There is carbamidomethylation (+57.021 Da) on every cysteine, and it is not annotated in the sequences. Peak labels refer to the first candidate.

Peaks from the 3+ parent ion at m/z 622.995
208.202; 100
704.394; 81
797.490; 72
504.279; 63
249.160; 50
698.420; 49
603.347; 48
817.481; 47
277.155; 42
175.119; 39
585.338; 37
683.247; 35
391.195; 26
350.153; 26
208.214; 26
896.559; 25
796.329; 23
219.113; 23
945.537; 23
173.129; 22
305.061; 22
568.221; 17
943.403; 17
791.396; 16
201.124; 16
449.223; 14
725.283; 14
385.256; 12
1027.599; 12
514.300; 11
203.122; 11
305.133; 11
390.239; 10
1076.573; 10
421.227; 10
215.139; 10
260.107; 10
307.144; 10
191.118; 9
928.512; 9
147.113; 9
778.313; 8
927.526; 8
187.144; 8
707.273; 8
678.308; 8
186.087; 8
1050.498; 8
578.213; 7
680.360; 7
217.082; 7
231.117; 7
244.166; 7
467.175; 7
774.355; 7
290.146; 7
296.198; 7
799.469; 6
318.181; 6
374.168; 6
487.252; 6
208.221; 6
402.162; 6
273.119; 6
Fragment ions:
- 175.119: y1
- 290.146: y2
- 391.195: y3
- 504.279: y4
- 603.347: y5
- 704.394: y6
- 817.481: y7
- 945.537: y8
- 1076.573: y9
- 277.155: b2
- 390.239: b3
- 791.396: b7
- 1050.498: b9
- 273.119: y2-NH3
- 374.168: y3-NH3
- 487.252: y4-NH3
- 585.338: y5-H2O
- 799.469: y7-H2O
- 927.526: y8-H2O
- 928.512: y8-NH3
- 249.160: a2
- 173.129: TV-CO internal
- 186.087: GQ internal
- 187.144: IT-CO internal
- 201.124: TV internal
- 215.139: IT internal
- 217.082: TD internal
- 260.107: QM internal
- 402.162: TDGQ internal
Peptide matches:
1) IYITDGQMQLTVLTDR: firm
Monoisotopic mass: 1865.9557 Da; Intensity explained: 50%; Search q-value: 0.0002; From protein: Lysosomal alpha-mannosidase (Man2b1, O09159); Stretches of unproven order: I1-Y2, T4-Q7

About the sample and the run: The sample derives from Mus musculus. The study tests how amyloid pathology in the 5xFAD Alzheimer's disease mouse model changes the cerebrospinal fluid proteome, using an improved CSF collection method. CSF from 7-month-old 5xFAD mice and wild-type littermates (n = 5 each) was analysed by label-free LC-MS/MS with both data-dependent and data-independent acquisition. Experimental condition: material: cerebrospinal fluid. Digest: trypsin. Peptides were fragmented with HCD and the spectra were recorded on Q Exactive HF.